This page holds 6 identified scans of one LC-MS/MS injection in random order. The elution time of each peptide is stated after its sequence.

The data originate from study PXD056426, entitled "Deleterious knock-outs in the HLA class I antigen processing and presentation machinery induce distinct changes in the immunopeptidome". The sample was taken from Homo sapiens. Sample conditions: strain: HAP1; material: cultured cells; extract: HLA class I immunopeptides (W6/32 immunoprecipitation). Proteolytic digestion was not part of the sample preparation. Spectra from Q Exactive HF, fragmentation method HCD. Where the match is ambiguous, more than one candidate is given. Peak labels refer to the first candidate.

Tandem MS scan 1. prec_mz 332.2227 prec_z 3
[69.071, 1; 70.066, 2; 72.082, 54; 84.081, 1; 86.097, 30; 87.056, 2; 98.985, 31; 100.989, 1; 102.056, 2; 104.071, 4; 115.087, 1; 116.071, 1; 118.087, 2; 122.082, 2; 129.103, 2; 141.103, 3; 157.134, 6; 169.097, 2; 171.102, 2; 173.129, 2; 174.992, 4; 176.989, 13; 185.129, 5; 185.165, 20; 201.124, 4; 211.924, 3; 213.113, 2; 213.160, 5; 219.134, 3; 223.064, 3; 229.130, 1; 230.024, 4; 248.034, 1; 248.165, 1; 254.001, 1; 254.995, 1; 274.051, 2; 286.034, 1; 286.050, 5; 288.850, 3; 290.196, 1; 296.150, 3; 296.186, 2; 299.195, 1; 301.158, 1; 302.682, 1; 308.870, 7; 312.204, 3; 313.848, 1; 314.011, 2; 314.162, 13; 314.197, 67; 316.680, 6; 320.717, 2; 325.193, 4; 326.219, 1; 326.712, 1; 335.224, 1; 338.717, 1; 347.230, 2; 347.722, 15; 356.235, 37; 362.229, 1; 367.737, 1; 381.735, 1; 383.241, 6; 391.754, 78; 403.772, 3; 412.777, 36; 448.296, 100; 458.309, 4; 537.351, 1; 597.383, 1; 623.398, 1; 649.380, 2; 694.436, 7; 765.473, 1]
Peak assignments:
458.309 y4
356.235 y6++
391.754 y7++
448.296 y8++
213.160 b2
537.351 b5
229.130 y2-NH3
597.383 y5-NH3
299.195 y5-NH3++
694.436 y6-NH3
347.722 y6-NH3++
765.473 y7-NH3
383.241 y7-NH3++
185.165 a2
326.219 parent-H2O+++
141.103 int. AP-CO
157.134 int. LA-CO
169.097 int. AP
185.129 int. LA
70.066 P immonium
72.082 V immonium
86.097 L/I immonium
Ranked matches:
1. VLAPRVLRA [confident, 99%]
Recorded at 58.3 min

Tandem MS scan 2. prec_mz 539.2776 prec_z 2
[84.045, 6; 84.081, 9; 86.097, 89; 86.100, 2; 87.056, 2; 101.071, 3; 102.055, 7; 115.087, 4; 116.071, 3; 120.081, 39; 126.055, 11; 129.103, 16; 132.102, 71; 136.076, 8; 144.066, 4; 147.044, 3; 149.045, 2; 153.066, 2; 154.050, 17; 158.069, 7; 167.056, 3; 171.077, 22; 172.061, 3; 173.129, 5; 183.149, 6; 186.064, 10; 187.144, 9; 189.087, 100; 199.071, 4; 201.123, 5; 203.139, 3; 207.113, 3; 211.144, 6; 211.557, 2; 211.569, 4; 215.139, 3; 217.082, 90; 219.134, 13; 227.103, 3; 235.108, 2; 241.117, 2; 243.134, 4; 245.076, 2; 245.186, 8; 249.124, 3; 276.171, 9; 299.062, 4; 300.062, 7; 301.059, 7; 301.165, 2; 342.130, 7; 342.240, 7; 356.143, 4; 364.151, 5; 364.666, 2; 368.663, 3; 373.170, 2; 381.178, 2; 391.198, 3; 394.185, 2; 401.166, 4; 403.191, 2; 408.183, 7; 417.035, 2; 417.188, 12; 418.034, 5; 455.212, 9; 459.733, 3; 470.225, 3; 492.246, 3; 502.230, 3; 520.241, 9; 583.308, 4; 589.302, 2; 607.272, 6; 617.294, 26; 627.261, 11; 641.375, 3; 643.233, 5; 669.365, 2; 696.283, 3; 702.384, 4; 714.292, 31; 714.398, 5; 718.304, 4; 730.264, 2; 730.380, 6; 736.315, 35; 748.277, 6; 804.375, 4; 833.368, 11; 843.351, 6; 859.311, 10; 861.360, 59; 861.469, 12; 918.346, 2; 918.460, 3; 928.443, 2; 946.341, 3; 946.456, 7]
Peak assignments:
132.102 y1
245.186 y2
342.240 y3
714.398 y6
861.469 y7
217.082 b2
364.151 b3
492.246 b4
607.272 b5
736.315 b6
368.663 b6++
833.368 b7
417.188 b7++
946.456 b8
199.071 b2-H2O
718.304 b6-H2O
408.183 b7-H2O++
928.443 b8-H2O
189.087 a2
918.460 a8
183.149 int. PL-CO
211.144 int. PL
227.103 int. EP
245.076 int. DE
276.171 int. FK
342.130 int. DEP
373.170 int. KDE
391.198 int. FKD
455.212 int. DEPL
470.225 int. KDEP
520.241 int. EFKD
84.045 E-H2O immonium
84.081 K-NH3 immonium
86.097 L/I immonium
102.055 E immonium
120.081 F immonium
Ranked matches:
1. SEFKDEPLL [confident, 99%]
Recorded at 79.8 min

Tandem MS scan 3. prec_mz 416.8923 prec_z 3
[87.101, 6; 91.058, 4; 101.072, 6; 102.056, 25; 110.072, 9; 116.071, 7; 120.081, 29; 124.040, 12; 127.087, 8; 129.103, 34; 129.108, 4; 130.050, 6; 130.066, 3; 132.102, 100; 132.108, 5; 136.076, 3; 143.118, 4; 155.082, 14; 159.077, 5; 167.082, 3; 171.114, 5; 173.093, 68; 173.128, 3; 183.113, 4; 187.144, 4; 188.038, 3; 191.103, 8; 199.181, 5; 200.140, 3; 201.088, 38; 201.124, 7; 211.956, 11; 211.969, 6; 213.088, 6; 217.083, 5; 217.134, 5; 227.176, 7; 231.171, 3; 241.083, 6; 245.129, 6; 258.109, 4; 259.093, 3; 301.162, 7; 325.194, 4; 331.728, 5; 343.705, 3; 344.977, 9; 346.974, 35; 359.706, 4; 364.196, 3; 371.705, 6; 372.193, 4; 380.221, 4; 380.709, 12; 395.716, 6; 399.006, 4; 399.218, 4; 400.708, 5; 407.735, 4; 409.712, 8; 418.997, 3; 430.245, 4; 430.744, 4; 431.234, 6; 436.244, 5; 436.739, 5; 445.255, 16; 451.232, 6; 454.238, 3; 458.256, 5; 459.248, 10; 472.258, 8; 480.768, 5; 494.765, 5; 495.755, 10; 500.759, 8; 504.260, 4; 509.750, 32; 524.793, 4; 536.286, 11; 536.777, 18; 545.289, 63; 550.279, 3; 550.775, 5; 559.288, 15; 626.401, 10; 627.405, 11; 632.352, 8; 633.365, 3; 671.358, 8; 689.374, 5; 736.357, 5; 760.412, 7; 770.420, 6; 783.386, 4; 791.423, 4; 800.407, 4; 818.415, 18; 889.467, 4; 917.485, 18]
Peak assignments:
132.102 y1
231.171 y2
524.793 y8++
201.088 b2
504.260 b4
632.352 b5
760.412 b6
380.709 b6++
889.467 b7
509.750 b8++
559.288 b9++
371.705 b6-H2O++
372.193 b6-NH3++
550.279 b9-H2O++
550.775 b9-NH3++
173.093 a2
101.072 Q immonium
102.056 E immonium
120.081 F immonium
Ranked matches:
1. AEFRKQEEVL [confident, 99%]
Recorded at 48.3 min

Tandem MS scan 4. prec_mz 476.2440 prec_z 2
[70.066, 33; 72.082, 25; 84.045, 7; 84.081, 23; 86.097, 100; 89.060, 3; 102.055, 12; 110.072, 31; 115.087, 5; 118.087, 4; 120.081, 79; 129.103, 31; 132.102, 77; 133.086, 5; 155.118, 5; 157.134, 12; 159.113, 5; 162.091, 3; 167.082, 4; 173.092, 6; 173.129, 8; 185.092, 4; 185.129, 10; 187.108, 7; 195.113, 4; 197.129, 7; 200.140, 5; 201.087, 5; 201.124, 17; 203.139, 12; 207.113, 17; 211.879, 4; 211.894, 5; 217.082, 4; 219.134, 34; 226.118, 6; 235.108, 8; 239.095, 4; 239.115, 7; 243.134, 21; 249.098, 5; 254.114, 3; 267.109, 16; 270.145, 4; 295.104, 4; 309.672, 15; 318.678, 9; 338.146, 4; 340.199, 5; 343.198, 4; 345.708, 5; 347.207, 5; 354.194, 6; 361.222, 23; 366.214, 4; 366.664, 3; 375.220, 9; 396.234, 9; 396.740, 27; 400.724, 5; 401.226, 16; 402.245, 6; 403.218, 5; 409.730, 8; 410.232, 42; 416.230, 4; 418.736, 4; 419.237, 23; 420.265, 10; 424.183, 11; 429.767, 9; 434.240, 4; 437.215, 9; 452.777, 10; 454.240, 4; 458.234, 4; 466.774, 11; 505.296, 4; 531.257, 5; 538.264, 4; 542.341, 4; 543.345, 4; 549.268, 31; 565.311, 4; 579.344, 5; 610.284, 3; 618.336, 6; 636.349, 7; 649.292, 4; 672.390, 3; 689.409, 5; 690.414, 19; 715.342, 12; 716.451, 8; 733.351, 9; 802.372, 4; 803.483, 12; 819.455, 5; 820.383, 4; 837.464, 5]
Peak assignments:
132.102 y1
219.134 y2
403.218 y4
200.140 b2
347.207 b3
434.240 b4
549.268 b5
733.351 b7
820.383 b8
201.124 y2-H2O
416.230 b4-H2O
531.257 b5-H2O
715.342 b7-H2O
802.372 b8-H2O
70.066 P immonium
84.081 K-NH3 immonium
86.097 L/I immonium
120.081 F immonium
Ranked matches:
1. KAFSDPSSL [confident, 99%]
Recorded at 56.5 min

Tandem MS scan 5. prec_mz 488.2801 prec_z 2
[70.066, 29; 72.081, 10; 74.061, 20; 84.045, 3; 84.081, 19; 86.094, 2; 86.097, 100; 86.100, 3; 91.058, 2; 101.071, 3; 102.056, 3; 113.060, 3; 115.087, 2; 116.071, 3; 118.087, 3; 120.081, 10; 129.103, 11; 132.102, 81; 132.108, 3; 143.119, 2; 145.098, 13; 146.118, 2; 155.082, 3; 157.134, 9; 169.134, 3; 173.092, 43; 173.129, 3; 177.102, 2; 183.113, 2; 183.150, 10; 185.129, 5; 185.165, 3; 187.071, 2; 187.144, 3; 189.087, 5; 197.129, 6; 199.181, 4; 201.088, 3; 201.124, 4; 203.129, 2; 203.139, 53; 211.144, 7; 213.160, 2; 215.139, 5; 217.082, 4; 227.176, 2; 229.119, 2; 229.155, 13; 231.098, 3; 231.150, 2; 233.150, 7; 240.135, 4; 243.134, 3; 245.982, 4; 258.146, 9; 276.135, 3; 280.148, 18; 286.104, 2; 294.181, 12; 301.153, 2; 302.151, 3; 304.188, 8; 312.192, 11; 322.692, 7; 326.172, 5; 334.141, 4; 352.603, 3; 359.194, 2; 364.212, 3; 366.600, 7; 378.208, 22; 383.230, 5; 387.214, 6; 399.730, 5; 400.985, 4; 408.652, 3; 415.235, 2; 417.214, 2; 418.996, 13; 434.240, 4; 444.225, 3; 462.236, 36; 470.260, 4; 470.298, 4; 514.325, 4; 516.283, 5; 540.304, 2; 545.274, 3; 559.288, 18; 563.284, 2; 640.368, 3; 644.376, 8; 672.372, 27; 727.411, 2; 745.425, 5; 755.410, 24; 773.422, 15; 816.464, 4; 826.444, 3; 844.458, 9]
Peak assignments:
132.102 y1
203.139 y2
304.188 y3
514.325 y5
258.146 b2
462.236 b4
559.288 b5
280.148 b5++
672.372 b6
773.422 b7
387.214 b7++
844.458 b8
185.129 y2-H2O
240.135 b2-H2O
444.225 b4-H2O
755.410 b7-H2O
378.208 b7-H2O++
826.444 b8-H2O
434.240 a4
644.376 a6
745.425 a7
816.464 a8
145.098 int. TA-CO
155.082 int. TA-H2O
173.092 int. TA
183.150 int. PI-CO
187.071 int. EG
187.144 int. IT-CO
197.129 int. IT-H2O
211.144 int. PI
215.139 int. IT
294.181 int. PIT-H2O
302.151 int. GFP
312.192 int. PIT
334.141 int. EGF
383.230 int. PITA
415.235 int. GFPI
70.066 P immonium
74.061 T immonium
84.045 E-H2O immonium
84.081 K-NH3 immonium
86.097 L/I immonium
102.056 E immonium
120.081 F immonium
Ranked matches:
1. KEGFPITAI [probable, 85%]
2. KEGFPITAL [unlikely, 15%]
Recorded at 93.3 min

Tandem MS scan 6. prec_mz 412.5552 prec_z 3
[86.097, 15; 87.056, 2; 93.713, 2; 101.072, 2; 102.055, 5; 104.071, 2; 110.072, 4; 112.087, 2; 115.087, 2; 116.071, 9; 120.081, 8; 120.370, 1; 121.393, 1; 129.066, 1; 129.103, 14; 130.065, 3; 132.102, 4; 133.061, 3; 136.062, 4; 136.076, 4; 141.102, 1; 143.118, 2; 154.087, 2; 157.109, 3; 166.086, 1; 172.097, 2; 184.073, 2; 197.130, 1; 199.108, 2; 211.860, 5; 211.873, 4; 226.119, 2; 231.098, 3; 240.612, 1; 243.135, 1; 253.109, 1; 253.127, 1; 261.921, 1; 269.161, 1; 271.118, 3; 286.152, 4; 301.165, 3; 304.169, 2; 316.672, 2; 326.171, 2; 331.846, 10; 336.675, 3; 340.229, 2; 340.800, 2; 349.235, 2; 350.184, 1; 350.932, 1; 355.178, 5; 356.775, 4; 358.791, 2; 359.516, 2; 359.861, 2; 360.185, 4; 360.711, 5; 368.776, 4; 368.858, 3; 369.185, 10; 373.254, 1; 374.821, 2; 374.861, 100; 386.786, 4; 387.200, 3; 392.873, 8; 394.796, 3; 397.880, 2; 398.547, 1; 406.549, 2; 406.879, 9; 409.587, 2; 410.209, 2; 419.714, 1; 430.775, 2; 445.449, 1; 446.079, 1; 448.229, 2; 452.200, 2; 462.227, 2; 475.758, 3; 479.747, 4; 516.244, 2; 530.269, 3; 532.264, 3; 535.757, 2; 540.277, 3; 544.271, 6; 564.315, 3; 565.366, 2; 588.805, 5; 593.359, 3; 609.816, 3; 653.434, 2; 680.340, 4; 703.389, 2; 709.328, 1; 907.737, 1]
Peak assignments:
132.102 y1
564.315 y4
360.711 y5++
475.758 y7++
540.277 y8++
286.152 b2
387.200 b3
516.244 b4
336.675 b5++
410.209 b6++
243.135 y2-H2O
703.389 y5-NH3
369.185 b3-H2O
479.747 b7-NH3++
544.271 b8-NH3++
406.549 parent-H2O+++
406.879 parent-NH3+++
86.097 L/I immonium
102.055 E immonium
112.087 R-NH3 immonium
120.081 F immonium
Ranked matches:
1. RETERFREL [confident, 99%]
Recorded at 36.8 min